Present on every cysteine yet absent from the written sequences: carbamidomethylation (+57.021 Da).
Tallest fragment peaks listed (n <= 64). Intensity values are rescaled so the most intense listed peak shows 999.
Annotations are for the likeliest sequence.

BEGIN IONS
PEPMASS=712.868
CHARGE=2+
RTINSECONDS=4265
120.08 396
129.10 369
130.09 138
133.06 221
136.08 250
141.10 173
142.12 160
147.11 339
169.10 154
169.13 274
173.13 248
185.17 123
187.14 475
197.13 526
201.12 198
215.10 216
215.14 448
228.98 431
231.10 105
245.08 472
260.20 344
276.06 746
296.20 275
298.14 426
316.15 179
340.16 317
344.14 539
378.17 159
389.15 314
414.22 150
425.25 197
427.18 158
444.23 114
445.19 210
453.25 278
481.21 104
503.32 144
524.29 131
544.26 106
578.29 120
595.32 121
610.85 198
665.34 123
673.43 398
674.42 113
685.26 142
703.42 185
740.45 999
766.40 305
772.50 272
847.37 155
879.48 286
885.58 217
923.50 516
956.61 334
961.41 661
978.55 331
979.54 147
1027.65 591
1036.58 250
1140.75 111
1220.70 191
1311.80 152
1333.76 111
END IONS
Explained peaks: 129.10 = y1-H2O, 130.09 = y1-NH3, 136.08 = Y immonium, 147.11 = y1, 260.20 = y2, 276.06 = b2, 389.15 = b3, 703.42 = y7, 923.50 = y9, 1036.58 = y10
Rank 1: DCLIGYGAAMLIK
Assignment confidence: 99%
Competing matches: none
Share of listed intensity explained: 20% | Bond coverage: 6 of 12 | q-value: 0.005 | Measured neutral mass: 1423.721 Da | Order taken from the database: D1-C2, G5-Y6, G7-L11

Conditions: Sample conditions: organism: Metallosphaera javensis and Candidatus Micrarchaeota ARM-1; material: whole cells; treatment: co-culture with symbiont ARM-1. Proteins were subjected to digestion with trypsin. The fragmentation method was HCD, and the measurements were made on Orbitrap Exploris 480.